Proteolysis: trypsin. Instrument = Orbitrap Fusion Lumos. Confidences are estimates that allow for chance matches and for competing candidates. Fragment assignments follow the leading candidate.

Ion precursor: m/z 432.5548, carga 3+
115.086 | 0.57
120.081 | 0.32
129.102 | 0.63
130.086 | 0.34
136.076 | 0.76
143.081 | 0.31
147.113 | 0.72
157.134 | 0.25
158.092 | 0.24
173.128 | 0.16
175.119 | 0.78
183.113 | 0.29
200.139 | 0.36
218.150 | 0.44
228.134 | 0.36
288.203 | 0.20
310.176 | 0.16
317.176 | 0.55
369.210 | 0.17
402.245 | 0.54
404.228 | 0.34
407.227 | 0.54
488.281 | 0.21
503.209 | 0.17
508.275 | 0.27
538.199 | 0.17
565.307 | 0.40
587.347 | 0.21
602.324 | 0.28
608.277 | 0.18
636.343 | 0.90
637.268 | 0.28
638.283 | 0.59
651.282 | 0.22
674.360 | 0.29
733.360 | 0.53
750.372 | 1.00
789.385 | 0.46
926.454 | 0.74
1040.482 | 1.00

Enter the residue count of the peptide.
A total of 13 residues.

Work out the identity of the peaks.
115.086 = a2 | 129.102 = y1-H2O | 130.086 = y1-NH3 | 143.081 = b2 | 147.113 = y1 | 200.139 = y2-H2O | 218.150 = y2 | 228.134 = int. IGG | 404.228 = y3 | 674.360 = y6 | 789.385 = y7 | 926.454 = y8 | 1040.482 = y10

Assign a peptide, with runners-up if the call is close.
AAIGGHDGNVWAK 99%